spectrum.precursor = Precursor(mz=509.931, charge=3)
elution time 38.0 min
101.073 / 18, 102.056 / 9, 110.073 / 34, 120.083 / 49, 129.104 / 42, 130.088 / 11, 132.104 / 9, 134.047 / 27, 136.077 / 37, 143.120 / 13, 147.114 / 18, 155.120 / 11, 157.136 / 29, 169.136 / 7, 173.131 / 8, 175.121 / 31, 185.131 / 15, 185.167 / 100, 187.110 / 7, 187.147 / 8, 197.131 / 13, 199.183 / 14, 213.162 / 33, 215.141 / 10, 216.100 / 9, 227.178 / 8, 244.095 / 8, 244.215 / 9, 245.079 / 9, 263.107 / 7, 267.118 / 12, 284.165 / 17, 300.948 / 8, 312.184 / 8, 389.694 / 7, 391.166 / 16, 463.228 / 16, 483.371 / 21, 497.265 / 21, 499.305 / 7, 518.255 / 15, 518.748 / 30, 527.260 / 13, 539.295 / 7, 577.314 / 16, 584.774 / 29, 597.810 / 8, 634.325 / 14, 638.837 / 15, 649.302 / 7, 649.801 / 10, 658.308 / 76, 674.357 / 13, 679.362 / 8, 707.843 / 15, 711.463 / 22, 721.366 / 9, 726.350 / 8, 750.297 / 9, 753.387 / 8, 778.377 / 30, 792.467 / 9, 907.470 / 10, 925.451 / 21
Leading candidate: IVFDQFGSHGQHR
Certainty: fairly high
Modifications: none
Chemical formula: C68H98N22O19
Explained intensity: 54%
Bond coverage: 10 of 12
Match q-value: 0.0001
Measured neutral mass: 1526.771 Da
Order not fixed by the main ion series: G7-S8, G10-Q11
Peaks accounted for:
101.073 / 18 = Imm-Q, 102.056 / 9 = n/a, 110.073 / 34 = Imm-H, 120.083 / 49 = Imm-F, 129.104 / 42 = n/a, 130.088 / 11 = n/a, 132.104 / 9 = n/a, 134.047 / 27 = n/a, 136.077 / 37 = n/a, 143.120 / 13 = n/a, 147.114 / 18 = n/a, 155.120 / 11 = n/a, 157.136 / 29 = n/a, 169.136 / 7 = n/a, 173.131 / 8 = n/a, 175.121 / 31 = y1+, 185.131 / 15 = n/a, 185.167 / 100 = a2+, 187.110 / 7 = n/a, 187.147 / 8 = n/a, 197.131 / 13 = n/a, 199.183 / 14 = n/a, 213.162 / 33 = b2+, 215.141 / 10 = n/a, 216.100 / 9 = int. DQ-CO, 227.178 / 8 = n/a, 244.095 / 8 = int. DQ, 244.215 / 9 = n/a, 245.079 / 9 = n/a, 263.107 / 7 = int. FD, 267.118 / 12 = n/a, 284.165 / 17 = n/a, 300.948 / 8 = n/a, 312.184 / 8 = y2+, 389.694 / 7 = y7++, 391.166 / 16 = int. FDQ, 463.228 / 16 = y8++, 483.371 / 21 = n/a, 497.265 / 21 = y4+, 499.305 / 7 = n/a, 518.255 / 15 = y9-H2O++, 518.748 / 30 = y9-NH3++, 527.260 / 13 = y9++, 539.295 / 7 = n/a, 577.314 / 16 = n/a, 584.774 / 29 = y10++, 597.810 / 8 = n/a, 634.325 / 14 = y5+, 638.837 / 15 = n/a, 649.302 / 7 = y11-H2O++, 649.801 / 10 = y11-NH3++, 658.308 / 76 = y11++, 674.357 / 13 = n/a, 679.362 / 8 = n/a, 707.843 / 15 = y12++, 711.463 / 22 = n/a, 721.366 / 9 = n/a, 726.350 / 8 = n/a, 750.297 / 9 = n/a, 753.387 / 8 = n/a, 778.377 / 30 = y7+, 792.467 / 9 = n/a, 907.470 / 10 = n/a, 925.451 / 21 = y8+

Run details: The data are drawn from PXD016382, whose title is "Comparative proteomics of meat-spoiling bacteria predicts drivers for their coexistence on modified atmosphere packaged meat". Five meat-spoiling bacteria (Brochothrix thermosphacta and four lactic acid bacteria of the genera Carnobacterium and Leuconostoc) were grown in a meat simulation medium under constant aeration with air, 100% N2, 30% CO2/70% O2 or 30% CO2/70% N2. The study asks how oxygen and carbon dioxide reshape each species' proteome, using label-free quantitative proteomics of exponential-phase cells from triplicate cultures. Conditions of this sample: material: bacterial cells; medium: meat simulation medium; time: exponential growth phase. The protease here was trypsin. Fragment spectra were generated by HCD and measured on Q Exactive HF-X.